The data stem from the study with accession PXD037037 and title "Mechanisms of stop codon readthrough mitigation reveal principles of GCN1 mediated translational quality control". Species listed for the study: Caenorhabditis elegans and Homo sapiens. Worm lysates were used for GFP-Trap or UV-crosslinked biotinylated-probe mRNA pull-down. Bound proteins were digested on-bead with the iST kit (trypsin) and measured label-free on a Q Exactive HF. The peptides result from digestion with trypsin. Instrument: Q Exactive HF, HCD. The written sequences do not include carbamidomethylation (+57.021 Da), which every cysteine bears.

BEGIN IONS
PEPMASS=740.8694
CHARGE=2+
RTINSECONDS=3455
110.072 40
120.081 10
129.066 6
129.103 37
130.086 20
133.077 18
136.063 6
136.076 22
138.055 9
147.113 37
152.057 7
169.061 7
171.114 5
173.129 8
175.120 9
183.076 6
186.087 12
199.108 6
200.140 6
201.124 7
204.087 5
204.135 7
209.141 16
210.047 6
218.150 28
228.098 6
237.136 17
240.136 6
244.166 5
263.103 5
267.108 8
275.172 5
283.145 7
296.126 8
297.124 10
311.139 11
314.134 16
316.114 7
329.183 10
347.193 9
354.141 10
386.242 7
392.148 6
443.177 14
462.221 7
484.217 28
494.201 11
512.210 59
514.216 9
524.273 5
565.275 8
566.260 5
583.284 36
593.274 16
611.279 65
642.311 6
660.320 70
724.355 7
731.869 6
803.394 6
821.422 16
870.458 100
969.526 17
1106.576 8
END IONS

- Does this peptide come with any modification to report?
  No reportable modification.

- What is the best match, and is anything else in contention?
  #1 GTSEHVPLPTDEAK [99%]

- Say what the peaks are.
  y1 (147.113), y2 (218.150), y3 (347.193), y4 (462.221), y6 (660.320), y8 (870.458), y9 (969.526), y10 (1106.576), b5 (512.210), b6 (611.279), b8 (821.422), y1-H2O (129.103), y1-NH3 (130.086), y2-H2O (200.140), y2-NH3 (201.124), y3-H2O (329.183), y6-H2O (642.311), b3-H2O (228.098), b5-H2O (494.201), b6-H2O (593.274), a5 (484.217), a6 (583.284), p-H2O²⁺ (731.869), PT-CO internal (171.114), PT internal (199.108), HV-CO internal (209.141), HV internal (237.136), EH internal (267.108), PTD-H2O internal (296.126), PTD internal (314.134), DEA internal (316.114), SEH internal (354.141), PTDE internal (443.177), PTDEA internal (514.216), PLPTD internal (524.273), Imm-H (110.072)